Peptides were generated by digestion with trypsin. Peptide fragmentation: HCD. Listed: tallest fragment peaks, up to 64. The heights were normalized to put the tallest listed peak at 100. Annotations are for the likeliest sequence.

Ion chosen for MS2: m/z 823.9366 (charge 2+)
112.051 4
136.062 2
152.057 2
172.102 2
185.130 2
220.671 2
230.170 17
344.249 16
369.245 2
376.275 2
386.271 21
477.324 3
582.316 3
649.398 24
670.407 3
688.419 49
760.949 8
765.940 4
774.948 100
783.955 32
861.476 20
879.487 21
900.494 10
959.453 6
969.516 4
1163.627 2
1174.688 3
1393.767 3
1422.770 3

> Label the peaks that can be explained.
y1+ +K[TMT6plex]	376.275
y2+ +T	477.324
y4+ +PN	688.419
y6+ +PD	900.494
b1+ +[TMT6plex]-R	386.271
b6+	959.453
y4-H2O+	670.407
y7-H3PO4+	969.516
y9-H3PO4+	1163.627
y9-H3PO4++	582.316
b4-H3PO4+	649.398
b6-H3PO4+	861.476
p-H3PO4++	774.948
whole tag	230.170

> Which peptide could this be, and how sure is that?
[TMT6plex]-RPPS[Phospho]PDPNTK[TMT6plex] (99%)

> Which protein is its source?
Spectrin beta chain, non-erythrocytic 1 (Sptbn1, Q62261), residues 2099 to 2108.

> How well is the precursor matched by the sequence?
The error is -0.5 ppm relative to the theoretical m/z of 823.9370.